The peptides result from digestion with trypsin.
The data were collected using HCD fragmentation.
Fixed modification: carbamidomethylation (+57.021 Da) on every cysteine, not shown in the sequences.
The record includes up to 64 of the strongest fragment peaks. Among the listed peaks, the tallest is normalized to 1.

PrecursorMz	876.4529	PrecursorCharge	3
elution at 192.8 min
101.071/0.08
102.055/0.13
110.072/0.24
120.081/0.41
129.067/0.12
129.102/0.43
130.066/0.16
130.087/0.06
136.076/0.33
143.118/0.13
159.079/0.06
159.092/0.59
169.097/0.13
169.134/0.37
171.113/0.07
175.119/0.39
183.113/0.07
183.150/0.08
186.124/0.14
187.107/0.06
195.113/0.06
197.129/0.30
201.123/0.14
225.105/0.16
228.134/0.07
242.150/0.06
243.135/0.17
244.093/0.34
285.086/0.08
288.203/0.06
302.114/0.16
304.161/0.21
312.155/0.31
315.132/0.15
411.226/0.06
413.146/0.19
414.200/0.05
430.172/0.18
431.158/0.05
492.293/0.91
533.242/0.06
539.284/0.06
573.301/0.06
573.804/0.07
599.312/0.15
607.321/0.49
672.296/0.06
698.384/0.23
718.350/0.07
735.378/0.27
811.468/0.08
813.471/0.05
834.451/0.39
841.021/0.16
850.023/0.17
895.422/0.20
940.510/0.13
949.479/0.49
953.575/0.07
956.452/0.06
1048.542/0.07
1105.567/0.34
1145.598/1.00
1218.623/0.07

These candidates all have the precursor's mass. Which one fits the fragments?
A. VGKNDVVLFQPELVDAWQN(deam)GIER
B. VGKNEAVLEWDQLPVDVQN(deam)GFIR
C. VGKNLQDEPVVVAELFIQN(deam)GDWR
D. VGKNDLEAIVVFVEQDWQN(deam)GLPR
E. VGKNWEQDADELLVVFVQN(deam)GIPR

Candidate B: VGKNEAVLEWDQLPVDVQN(deam)GFIR. Number of matched b and y ions: 2 for A, 15 for B, 2 for C, 2 for D and 1 for E.

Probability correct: 99%
Annotation:
101.071  Q immonium
102.055  E immonium
120.081  F immonium
129.102  a(2)
143.118  int. AV-CO
159.092  W immonium
169.134  int. PV-CO
171.113  int. AV
175.119  y(1)
186.124  int. GK
197.129  int. PV
228.134  int. VQ
242.150  int. QL
243.135  int. LE
244.093  int. NE
288.203  y(2)
302.114  int. WD
304.161  y(5)²⁺
312.155  int. PVD
315.132  int. NEA
411.226  int. PVDV
413.146  int. EWD-H2O
414.200  int. NEAV
430.172  int. WDQ
431.158  int. EWD
492.293  y(4)
539.284  int. PVDVQ
573.301  y(10)²⁺
573.804  y(10)²⁺+i
599.312  b(6)
607.321  y(5)
698.384  b(7)
718.350  y(6)-NH3
735.378  y(6)
811.468  b(8)
834.451  y(7)
940.510  b(9)
949.479  y(8)
1048.542  y(9)
1145.598  y(10)